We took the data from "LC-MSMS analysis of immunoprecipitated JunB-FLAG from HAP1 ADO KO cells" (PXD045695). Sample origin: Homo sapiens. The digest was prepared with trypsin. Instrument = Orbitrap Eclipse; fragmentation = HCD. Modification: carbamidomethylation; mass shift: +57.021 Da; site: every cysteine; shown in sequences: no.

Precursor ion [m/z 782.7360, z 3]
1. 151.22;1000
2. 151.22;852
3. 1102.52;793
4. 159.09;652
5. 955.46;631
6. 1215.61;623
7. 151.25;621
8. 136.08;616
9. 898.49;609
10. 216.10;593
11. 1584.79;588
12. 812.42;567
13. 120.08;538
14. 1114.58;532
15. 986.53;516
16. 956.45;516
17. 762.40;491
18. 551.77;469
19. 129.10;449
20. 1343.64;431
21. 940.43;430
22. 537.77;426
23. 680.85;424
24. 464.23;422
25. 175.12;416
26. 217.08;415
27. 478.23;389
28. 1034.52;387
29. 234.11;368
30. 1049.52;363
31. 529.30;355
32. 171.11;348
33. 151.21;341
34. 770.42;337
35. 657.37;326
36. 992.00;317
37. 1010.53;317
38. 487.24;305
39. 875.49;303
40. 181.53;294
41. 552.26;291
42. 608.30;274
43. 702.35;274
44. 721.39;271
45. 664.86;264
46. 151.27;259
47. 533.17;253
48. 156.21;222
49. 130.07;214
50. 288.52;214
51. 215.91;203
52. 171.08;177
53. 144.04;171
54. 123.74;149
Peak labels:
- y2, 234.11
- y7, 762.40
- y8, 875.49
- b8, 955.46
- b8(2+), 478.23
- b9, 1102.52
- b9(2+), 551.77
- b10, 1215.61
- b10(2+), 608.30
- b11, 1343.64
- b13, 1584.79
- y2-H2O, 216.10
- y2-NH3, 217.08
- y5-H2O, 487.24
- y9-NH3, 986.53
- y10-NH3, 1114.58
- b17-NH3(2+), 992.00
- a2, 171.11
- imm(F), 120.08
Interpretation: TPEDERNLFIQQIKEGTLQS [0.90]
Modifications: none
Formula: C101H164N28O36
Calculated monoisotopic mass: 2345.1863 Da
Intensity explained: 39%
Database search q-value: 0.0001